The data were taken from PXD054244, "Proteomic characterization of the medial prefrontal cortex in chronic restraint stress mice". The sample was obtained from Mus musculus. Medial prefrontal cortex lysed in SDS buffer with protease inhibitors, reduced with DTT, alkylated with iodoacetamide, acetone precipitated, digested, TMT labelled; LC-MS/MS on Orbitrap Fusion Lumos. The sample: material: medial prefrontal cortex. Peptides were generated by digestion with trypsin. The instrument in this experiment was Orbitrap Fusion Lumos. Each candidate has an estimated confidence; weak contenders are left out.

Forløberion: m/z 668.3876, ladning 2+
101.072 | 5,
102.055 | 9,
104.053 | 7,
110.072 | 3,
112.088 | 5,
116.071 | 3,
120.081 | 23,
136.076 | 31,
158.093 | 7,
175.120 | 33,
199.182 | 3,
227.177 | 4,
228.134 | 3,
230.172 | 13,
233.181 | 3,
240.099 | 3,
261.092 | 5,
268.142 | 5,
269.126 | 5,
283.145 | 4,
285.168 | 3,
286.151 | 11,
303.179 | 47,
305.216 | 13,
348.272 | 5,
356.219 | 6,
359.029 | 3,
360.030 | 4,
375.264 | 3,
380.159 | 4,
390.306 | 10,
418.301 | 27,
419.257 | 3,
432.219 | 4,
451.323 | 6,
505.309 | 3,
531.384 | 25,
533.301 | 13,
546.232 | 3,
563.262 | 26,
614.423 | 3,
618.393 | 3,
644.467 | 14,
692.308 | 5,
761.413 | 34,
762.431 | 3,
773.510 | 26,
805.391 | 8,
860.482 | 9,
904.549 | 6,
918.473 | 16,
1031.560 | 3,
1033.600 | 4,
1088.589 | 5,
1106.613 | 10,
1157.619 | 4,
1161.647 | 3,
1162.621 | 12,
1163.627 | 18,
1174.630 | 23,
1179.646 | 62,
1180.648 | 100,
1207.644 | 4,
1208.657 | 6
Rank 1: [TMTpro]-LLIEMEQR
Chance of being right: 99%
Elemental formula: C52[13C]7H103N13[15N]2O17S; Calculated mass: 1334.7553 Da; Precursor error: +4.0 ppm; Bonds covered: 7 of 7; Taxon: Mus musculus; Observed mass: 1334.761 Da; Order not shown by the fragments: none
Labelled peaks: immonium Q = 101.072, immonium E = 102.055, immonium M = 104.053, immonium R-NH3 = 112.088, y1-NH3+ = 158.093, y1+ = 175.120, y2-H2O+ = 285.168, y2-NH3+ = 286.151, y2+ = 303.179, intact tag = 305.216, int(LIE) = 356.219, a1+ = 390.306, b1+ = 418.301, y3+ = 432.219, b2+ = 531.384, y4-NH3+ = 546.232, y4+ = 563.262, b3+ = 644.467, y5+ = 692.308, b4+ = 773.510, y6+ = 805.391, b5+ = 904.549, y7+ = 918.473, b6+ = 1033.600, b7+ = 1161.647